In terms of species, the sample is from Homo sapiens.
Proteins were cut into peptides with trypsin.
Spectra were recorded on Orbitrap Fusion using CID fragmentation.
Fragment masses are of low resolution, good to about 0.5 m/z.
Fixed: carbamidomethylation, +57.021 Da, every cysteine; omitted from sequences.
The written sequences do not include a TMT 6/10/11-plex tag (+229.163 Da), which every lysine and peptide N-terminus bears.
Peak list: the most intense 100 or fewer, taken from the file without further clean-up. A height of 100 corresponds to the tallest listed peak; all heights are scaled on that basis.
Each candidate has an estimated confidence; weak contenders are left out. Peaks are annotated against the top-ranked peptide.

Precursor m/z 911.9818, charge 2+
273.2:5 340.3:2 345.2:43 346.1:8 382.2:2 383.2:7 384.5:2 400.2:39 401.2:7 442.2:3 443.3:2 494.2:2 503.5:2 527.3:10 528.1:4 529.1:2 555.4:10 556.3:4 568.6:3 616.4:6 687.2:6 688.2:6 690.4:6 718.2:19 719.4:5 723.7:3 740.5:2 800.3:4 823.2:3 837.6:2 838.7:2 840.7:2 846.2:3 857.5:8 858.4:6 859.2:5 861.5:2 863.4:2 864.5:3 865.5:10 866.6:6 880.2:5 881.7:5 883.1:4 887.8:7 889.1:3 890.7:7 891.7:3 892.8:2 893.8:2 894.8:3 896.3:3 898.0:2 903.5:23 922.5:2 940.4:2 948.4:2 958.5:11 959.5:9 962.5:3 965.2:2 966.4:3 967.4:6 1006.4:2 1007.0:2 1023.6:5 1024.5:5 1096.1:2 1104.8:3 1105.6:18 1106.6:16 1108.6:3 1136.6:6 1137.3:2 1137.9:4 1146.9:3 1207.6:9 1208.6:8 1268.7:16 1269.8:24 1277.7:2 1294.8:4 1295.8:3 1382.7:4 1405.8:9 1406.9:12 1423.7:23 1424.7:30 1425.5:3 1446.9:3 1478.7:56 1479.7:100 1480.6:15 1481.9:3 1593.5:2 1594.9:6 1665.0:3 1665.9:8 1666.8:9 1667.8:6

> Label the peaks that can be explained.
b(1) at 345.2, y(4)-H2O at 382.2, y(4)-NH3 at 383.2, y(4) at 400.2, y(4) isotope at 401.2, b(2) at 442.2, a(3) at 527.3, b(3) at 555.4, b(3) isotope at 556.3, y(6) at 616.4, a(4) at 690.4, b(4) at 718.2, b(4) isotope at 719.4, a(5) at 837.6, y(9) at 857.5, b(5) at 865.5, b(5) isotope at 866.6, y(10)-H2O at 940.4, b(6)-H2O at 948.4, y(10) at 958.5, b(6) at 966.4, b(7) at 1023.6, y(11) at 1105.6, a(8) at 1108.6, b(8) at 1136.6, b(9) at 1207.6, b(9) isotope at 1208.6, y(12) at 1268.7, b(10) at 1294.8, b(10) isotope at 1295.8, b(11)-H2O at 1405.8, b(11) at 1423.7, y(14) at 1478.7

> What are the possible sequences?
DPIYFTGLASEPGAR
Assignment confidence: very high

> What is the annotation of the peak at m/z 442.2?
That peak, m/z 442.2, is b(2): the first 2 residues (DP), charge 1+.

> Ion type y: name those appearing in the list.
y4, y6, y9, y10, y11, y12 and y14.